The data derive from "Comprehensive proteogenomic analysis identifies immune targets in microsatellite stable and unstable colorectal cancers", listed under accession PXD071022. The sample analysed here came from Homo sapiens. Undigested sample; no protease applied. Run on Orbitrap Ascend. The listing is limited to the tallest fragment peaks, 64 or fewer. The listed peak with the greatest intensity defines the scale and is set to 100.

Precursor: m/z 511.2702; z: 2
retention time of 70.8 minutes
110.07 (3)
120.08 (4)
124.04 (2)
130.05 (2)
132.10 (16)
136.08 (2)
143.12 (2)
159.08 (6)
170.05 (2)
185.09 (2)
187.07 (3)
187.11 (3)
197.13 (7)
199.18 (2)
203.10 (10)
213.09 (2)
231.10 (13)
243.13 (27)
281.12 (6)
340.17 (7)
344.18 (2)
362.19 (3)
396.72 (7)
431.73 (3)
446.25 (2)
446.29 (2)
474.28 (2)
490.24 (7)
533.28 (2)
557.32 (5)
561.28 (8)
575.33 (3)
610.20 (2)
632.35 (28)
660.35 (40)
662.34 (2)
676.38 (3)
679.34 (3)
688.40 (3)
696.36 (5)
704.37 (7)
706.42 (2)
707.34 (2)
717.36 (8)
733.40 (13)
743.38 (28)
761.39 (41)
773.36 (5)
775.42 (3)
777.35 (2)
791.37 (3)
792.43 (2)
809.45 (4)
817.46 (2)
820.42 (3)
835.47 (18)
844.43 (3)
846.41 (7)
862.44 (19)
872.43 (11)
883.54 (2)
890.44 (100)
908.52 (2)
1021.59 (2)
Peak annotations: y1 132.10, y3 362.19, y6 688.40, y7 835.47, b2 187.07, b4 490.24, b5 561.28, b6 660.35, b7 761.39, b8 890.44, y2-H2O 243.13, y3-H2O 344.18, y7-H2O 817.46, b7-H2O 743.38, b8-H2O 872.43, a2 159.08, a5 533.28, a6 632.35, a7 733.40, a8 862.44, internal TE-CO 203.10, internal TE-H2O 213.09, internal TE 231.10, internal FRAV 474.28, imm(F) 120.08
Top hit: GEFRAVTEL
Reliability: 99%
Precursor error: +1.8 ppm; Intensity explained: 75%; Bond coverage: 7 of 8; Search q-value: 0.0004